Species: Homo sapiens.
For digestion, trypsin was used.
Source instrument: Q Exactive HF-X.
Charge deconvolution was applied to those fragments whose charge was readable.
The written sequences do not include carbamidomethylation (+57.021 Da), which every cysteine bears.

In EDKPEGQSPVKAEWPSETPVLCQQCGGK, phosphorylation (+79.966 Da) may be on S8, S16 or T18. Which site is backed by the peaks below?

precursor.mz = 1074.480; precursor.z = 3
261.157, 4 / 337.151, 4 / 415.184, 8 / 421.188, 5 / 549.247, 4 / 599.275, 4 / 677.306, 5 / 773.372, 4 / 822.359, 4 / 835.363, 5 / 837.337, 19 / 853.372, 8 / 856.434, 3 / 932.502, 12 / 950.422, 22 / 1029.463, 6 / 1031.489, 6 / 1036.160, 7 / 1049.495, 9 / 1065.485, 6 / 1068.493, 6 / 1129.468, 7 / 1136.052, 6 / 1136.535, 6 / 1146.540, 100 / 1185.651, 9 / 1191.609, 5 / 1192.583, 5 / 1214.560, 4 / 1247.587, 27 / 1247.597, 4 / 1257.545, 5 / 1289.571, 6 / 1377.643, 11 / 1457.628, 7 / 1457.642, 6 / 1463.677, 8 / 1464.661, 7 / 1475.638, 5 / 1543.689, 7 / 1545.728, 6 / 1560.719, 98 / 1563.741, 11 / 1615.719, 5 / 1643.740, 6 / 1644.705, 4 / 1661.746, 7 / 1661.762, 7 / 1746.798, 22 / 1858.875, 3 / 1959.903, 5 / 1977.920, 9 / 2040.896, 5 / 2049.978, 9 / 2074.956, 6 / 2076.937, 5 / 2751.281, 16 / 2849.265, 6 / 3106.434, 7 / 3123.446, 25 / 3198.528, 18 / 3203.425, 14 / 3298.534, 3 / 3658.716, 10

The site is S8, and the peptide is written EDKPEGQS[Phospho]PVKAEWPSETPVLCQQCGGK. The observation of y_13 at 1463.677, y_14 at 1560.719 and y_15 at 1746.798 is consistent with S8 and inconsistent with S16. Modification at S8 explains y_11 at 1247.587, y_14 at 1560.719 and y_15 at 1746.798; modification at T18 does not.

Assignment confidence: very strong
Identified fragments: y_10 = 1146.540, y_14 = 1560.719, y_11 = 1247.587, y_8 = 950.422, y_15 = 1746.798, y_7 = 837.337, y_25-H3PO4 = 2751.281, b_14-H3PO4 = 1563.741, y_9 = 1049.495, b_18-H3PO4 = 1977.920, y_13 = 1463.677, int(PSET) = 415.184, b_8-H3PO4 = 853.372, b_10-H2O = 1129.468, b_14 = 1661.746, b_13-H2O = 1457.628, y_14-NH3 = 1543.689, b_14-H2O = 1643.740, y_25 = 2849.265, y_20++ = 1136.052, b_20++ = 1136.535, y_18 = 2074.956, b_18-H2O++ = 1029.463, precursor-H2O+++ = 1068.493, b_13 = 1475.638, y_4 = 421.188, y_6 = 677.306, b_11-H2O = 1257.545, y_5 = 549.247, b_5 = 599.275, b_14-H2O++ = 822.359, y_3 = 261.157, b_14-NH3 = 1644.705